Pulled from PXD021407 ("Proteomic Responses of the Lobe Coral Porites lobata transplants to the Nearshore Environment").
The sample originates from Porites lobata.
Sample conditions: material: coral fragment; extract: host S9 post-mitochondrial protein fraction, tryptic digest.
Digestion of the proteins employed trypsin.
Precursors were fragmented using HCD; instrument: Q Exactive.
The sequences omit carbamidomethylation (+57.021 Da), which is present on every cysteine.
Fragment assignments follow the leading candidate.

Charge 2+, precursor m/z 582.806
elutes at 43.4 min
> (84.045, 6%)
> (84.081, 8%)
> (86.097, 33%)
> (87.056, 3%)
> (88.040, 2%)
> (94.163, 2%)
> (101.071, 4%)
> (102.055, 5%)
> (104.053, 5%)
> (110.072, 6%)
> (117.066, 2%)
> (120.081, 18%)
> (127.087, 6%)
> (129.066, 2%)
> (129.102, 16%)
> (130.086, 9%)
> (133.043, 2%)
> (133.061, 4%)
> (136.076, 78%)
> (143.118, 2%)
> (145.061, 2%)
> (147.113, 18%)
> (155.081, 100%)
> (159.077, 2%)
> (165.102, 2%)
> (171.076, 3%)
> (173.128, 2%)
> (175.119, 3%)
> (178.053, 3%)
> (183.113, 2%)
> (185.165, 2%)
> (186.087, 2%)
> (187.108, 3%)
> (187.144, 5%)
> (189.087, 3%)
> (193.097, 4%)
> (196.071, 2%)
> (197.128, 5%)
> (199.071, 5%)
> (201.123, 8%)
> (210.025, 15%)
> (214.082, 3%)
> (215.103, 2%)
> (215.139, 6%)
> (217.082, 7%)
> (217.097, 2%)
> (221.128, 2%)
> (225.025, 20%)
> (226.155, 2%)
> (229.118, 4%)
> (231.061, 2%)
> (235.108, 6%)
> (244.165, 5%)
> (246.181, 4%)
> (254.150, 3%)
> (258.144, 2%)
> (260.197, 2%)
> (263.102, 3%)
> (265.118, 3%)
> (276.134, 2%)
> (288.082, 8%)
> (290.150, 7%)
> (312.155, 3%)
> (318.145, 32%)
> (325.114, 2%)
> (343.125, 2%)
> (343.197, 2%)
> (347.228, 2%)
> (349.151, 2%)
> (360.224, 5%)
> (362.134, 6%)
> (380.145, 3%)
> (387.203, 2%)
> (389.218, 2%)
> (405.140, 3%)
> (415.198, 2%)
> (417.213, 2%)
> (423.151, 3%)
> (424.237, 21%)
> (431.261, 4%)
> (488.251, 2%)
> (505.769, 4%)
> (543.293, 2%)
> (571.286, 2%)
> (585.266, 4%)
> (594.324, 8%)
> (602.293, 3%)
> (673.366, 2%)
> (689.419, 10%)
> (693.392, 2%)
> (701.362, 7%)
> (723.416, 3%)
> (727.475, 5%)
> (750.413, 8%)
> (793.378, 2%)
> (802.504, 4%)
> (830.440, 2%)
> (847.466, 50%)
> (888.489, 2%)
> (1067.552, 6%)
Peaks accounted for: y1+ 147.11 | y2+ 246.18 | y3+ 360.22 | y4+ 431.26 | y5+ 594.32 | y6+ 693.39 | y7+ 750.41 | y8+ 847.47 | y8++ 424.24 | y9++ 505.77 | y10+ 1067.55 | b2+ 155.08 | b3+ 318.15 | b4+ 415.20 | b6+ 571.29 | y1-H2O+ 129.10 | y1-NH3+ 130.09 | y3-NH3+ 343.20 | y8-NH3+ 830.44 | a2+ 127.09 | a3+ 290.15 | a4+ 387.20 | a6+ 543.29 | AN internal 186.09 | YA internal 235.11 | PGV internal 254.15 | YAN internal 349.15 | YPGV internal 417.21 | PGVYA internal 488.25 | PGVYAN internal 602.29 | imm. K-NH3 84.08 | imm. N 87.06 | imm. Y 136.08
Candidate peptides:
#1 PGYPGVYANVK (confidence 99%)
Modified residues: none
Elemental formula: C55H81N13O15
Theoretical neutral mass: 1163.5975 Da
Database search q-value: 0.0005
Source protein: Peptidase S1 domain-containing protein (PLOB_00020214, A0ABN8RFY5)
Position in protein: 1388-1398
Organism: Porites lobata
Precursor neutral mass: 1163.597 Da
Order taken from the database: none